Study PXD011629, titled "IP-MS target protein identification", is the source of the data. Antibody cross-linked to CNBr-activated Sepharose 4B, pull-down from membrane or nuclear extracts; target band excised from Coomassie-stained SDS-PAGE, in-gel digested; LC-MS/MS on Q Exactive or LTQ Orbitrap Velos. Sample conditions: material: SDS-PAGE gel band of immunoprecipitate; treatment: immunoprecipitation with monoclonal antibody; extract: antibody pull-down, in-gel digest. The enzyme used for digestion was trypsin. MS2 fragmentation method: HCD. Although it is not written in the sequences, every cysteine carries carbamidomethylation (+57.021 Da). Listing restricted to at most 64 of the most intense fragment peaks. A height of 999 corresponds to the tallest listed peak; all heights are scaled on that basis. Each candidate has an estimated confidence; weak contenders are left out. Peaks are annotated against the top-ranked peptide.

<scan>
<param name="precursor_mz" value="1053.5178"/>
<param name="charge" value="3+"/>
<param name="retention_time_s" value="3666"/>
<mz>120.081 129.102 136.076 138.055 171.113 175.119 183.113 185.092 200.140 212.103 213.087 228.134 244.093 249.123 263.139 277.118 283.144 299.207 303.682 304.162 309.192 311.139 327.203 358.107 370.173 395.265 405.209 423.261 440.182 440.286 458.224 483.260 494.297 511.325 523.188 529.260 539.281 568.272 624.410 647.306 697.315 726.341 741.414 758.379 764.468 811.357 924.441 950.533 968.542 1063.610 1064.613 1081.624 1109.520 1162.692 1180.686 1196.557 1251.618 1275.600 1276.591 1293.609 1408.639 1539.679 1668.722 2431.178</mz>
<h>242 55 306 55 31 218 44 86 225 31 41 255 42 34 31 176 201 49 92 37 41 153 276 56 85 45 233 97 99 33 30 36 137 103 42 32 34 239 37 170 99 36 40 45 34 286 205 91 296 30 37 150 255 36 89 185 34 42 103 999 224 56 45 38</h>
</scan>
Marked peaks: 175.119 [y1 +R] | 304.162 [y2 +E] | 405.209 [y3 +T] | 568.272 [y4 +Y] | 697.315 [y5 +E] | 811.357 [y6 +N] | 924.441 [y7 +L] | 1109.520 [y9 +GQ] | 1196.557 [y10 +S] | 1293.609 [y11 +P] | 647.306 [y11²⁺] | 1408.639 [y12 +D] | 1539.679 [y13 +M] | 1668.722 [y14 +E] | 228.134 [b2 +QV] | 327.203 [b3 +V] | 440.286 [b4 +I] | 511.325 [b5 +A] | 624.410 [b6 +L] | 968.542 [b10] | 1081.624 [b11 +L] | 1180.686 [b12 +V] | 1275.600 [y11-H2O] | 1276.591 [y11-NH3] | 309.192 [b3-H2O] | 423.261 [b4-NH3] | 494.297 [b5-NH3] | 764.468 [b8-H2O] | 950.533 [b10-H2O] | 1063.610 [b11-H2O] | 1162.692 [b12-H2O] | 200.140 [a2] | 299.207 [a3] | 185.092 [int(PS)] | 213.087 [int(DP)] | 244.093 [int(NE)] | 249.123 [int(FE-CO)] | 263.139 [int(VY)] | 277.118 [int(FE)] | 283.144 [int(YF-CO)] | 311.139 [int(YF)] | 370.173 [int(PSGQ)] | 440.182 [int(YFE)] | 483.260 [int(PSGQL)] | 523.188 [int(FEMD)] | 120.081 [imm. F] | 136.076 [imm. Y] | 1064.613 [b11-H2O isotope]
Likeliest peptide: QVVIALTGGELVYFEMDPSGQLNEYTER (99%)
Calculated mass: 3157.5278 Da | Cleavages seen: 21 of 27 | Observed mass: 3157.532 Da | Order not shown by the fragments: Q1-V2, T7-E10, Y13-F14, G20-Q21